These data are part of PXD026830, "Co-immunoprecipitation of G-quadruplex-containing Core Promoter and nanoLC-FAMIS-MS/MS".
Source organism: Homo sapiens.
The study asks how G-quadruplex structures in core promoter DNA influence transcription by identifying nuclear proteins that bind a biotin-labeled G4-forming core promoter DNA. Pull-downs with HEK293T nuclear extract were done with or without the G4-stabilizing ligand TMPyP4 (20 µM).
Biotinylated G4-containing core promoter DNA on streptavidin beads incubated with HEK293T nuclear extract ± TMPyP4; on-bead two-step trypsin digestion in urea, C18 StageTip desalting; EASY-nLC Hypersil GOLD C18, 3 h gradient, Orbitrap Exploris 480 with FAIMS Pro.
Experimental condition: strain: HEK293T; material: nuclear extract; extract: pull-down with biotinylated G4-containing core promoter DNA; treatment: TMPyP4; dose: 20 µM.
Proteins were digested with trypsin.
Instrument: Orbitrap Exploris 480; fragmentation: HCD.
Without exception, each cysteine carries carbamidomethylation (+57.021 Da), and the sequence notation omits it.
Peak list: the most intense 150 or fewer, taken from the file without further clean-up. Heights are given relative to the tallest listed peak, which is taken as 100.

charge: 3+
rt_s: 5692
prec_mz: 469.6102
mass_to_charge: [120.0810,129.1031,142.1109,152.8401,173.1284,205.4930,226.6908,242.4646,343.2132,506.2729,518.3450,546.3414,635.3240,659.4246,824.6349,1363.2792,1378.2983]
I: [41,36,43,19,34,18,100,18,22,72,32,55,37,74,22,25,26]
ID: RIYLILEYAPR [99%]
Chemical formula: C67H107N17O16
Monoisotopic mass: 1405.8082 Da
Error: +0.4 ppm
Protein match: Aurora kinase B (AURKB, Q96GD4)
Neutral mass: 1405.809 Da
Order not shown by the fragments: R1-L4, A9-R11
Assignments:
343.2132	y3
506.2729	y4
518.3450	a4
546.3414	b4
635.3240	y5
659.4246	b5